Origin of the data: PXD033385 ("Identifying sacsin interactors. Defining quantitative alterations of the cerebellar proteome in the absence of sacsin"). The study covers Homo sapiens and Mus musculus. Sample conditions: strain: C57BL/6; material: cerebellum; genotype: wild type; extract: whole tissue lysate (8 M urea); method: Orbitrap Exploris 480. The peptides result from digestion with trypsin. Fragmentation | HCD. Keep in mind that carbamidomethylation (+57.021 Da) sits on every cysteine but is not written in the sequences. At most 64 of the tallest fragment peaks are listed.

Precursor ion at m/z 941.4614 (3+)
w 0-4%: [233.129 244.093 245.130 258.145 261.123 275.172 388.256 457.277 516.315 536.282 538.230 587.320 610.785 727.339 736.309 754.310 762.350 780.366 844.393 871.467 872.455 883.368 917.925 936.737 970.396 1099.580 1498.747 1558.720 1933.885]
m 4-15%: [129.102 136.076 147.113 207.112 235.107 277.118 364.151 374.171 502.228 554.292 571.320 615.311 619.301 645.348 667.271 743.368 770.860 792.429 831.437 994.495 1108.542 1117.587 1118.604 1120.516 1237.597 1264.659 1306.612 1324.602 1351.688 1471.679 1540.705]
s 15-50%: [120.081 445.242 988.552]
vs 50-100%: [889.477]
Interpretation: KNTLNPYYNESFSFEVPFEQIQK (99%)
Error: +0.9 ppm
Explained intensity: 92%
Bonds covered: 17 of 22
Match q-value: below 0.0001
Observed mass: 2821.362 Da
Ion assignments:
- F immonium, 120.081
- y1-H2O, 129.102
- Y immonium, 136.076
- y1, 147.113
- int. SF-CO, 207.112
- int. PY-CO, 233.129
- int. SF, 235.107
- int. NE, 244.093
- int. PF, 245.130
- y2-NH3, 258.145
- int. PY, 261.123
- y2, 275.172
- int. FE, 277.118
- int. ESF, 364.151
- int. PFE, 374.171
- y3, 388.256
- y7 2+, 445.242
- b4, 457.277
- int. PFEQ, 502.228
- y4, 516.315
- int. NPYY, 538.230
- b5-NH3, 554.292
- b5, 571.320
- b10-NH3 2+, 610.785
- int. PFEQI, 615.311
- b10 2+, 619.301
- int. PYYNE, 667.271
- b12-H2O 2+, 727.339
- int. PFEQIQ, 743.368
- b13-H2O 2+, 770.860
- y6, 792.429
- b7, 831.437
- b14-H2O 2+, 844.393
- y7-H2O, 871.467
- y7-NH3, 872.455
- y7, 889.477
- b15 2+, 917.925
- y8, 988.552
- b8, 994.495
- y9-H2O, 1099.580
- b9, 1108.542
- y9, 1117.587
- b10, 1237.597
- y10, 1264.659
- b11-H2O, 1306.612
- b11, 1324.602
- y11, 1351.688
- b12, 1471.679
- y12, 1498.747
- b13-H2O, 1540.705
- b13, 1558.720
- b16, 1933.885